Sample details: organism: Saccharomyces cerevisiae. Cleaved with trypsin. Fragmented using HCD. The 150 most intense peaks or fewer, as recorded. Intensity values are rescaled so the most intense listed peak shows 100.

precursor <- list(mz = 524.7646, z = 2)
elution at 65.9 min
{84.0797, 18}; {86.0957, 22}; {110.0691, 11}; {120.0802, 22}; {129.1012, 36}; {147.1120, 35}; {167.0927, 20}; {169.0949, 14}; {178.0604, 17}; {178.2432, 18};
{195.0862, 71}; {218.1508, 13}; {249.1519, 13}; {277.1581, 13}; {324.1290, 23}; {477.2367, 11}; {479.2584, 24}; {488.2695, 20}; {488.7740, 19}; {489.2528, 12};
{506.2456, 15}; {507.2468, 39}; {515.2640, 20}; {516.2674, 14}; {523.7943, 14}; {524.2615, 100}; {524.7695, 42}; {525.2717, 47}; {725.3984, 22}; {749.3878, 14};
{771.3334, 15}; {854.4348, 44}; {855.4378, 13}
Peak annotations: 147.1120 y1+, 218.1508 y2+, 479.2584 y4+, 725.3984 y6+, 854.4348 y7+, 195.0862 b2+, 324.1290 b3+, 129.1012 y1-H2O+, 167.0927 a2+, 84.0797 immonium K-NH3, 110.0691 immonium H, 120.0802 immonium F, 855.4378 y7+ isotope
Interpretation: GHEFVFNAK (confident, 99%)
Mods: none | Chemical formula: C49H69N13O13 | Monoisotopic mass: 1047.5138 Da | Precursor error: +0.8 ppm | Intensity explained: 42% | Cleavages seen: 5 of 8